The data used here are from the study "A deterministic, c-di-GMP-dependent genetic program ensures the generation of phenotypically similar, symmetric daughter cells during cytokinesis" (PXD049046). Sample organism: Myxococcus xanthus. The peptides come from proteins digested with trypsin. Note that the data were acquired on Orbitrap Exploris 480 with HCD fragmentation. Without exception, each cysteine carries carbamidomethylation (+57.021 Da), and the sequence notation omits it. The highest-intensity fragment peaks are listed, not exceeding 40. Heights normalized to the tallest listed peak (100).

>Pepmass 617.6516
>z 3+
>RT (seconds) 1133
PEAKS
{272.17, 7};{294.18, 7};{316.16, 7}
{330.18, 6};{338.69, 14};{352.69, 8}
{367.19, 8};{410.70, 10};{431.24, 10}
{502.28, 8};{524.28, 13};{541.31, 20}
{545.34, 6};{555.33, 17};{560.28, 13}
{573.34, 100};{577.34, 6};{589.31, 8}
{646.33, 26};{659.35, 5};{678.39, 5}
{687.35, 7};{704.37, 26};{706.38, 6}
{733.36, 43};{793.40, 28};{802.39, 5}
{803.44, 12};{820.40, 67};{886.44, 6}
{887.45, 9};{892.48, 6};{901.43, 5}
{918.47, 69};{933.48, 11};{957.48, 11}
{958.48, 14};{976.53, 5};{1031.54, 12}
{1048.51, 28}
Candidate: KLANNYVDISSGSAHFK
Reliability: almost certain
PTMs: none; Molecular formula: C82H127N23O26; Calculated monoisotopic mass: 1849.9323 Da; Share of listed intensity explained: 58%; Measured neutral mass: 1849.933 Da; Order not fixed by the main ion series: K1-N5, F16-K17
Fragment matches: {"y2": 294.18, "y3": 431.24, "y4": 502.28, "y5": 589.31, "y6": 646.33, "y7": 733.36, "y7^2": 367.19, "y8": 820.40, "y8^2": 410.70, "y9": 933.48, "y10": 1048.51, "b5": 541.31, "b6": 704.37, "b6^2": 352.69, "b7": 803.44, "b8": 918.47, "y8-H2O": 802.39, "b5-NH3": 524.28, "b6-NH3": 687.35, "b8-NH3": 901.43}